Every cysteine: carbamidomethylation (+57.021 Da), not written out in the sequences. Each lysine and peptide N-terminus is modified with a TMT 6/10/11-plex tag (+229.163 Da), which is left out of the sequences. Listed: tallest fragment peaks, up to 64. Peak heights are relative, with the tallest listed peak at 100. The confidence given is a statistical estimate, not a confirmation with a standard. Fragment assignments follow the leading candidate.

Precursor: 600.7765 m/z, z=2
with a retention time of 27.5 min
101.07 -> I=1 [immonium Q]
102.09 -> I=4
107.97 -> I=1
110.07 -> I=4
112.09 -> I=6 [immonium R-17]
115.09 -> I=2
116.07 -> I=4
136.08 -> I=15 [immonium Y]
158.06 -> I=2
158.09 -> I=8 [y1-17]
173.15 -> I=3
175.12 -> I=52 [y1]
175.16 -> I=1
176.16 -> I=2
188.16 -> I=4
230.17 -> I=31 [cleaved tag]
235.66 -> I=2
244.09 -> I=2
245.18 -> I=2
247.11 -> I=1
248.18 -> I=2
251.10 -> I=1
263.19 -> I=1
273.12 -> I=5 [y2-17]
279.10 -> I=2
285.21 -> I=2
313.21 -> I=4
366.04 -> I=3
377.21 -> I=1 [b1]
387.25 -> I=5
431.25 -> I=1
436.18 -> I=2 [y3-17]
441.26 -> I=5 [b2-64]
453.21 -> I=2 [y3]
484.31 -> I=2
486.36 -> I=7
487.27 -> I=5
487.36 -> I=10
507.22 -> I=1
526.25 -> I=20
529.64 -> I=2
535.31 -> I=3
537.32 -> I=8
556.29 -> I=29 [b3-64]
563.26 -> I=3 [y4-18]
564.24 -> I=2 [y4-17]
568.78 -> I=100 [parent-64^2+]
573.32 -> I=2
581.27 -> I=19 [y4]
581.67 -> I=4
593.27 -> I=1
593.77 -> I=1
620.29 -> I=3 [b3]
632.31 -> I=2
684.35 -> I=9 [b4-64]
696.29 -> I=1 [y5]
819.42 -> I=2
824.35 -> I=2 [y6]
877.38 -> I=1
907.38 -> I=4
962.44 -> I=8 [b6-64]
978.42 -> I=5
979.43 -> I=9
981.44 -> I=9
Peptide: M[+15.9949]QDQYDR
Confidence: very high, 99%
Monoisotopic mass: 1199.5444 Da
Intensity explained: 66%
Precursor neutral mass: 1199.538 Da
Stretches of unproven order: Y5-D6

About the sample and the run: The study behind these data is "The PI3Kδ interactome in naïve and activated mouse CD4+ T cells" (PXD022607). In terms of species, the sample is from Mus musculus. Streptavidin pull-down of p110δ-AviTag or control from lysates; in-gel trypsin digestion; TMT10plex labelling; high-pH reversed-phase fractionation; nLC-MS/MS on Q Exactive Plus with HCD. The sample: material: CD4+ T cell blasts; extract: streptavidin affinity purification; mixed: p110δ-AviTag vs control pull-down, unstimulated vs TCR-stimulated. Digest: trypsin. MS2 spectra: HCD, acquired on Q Exactive Plus.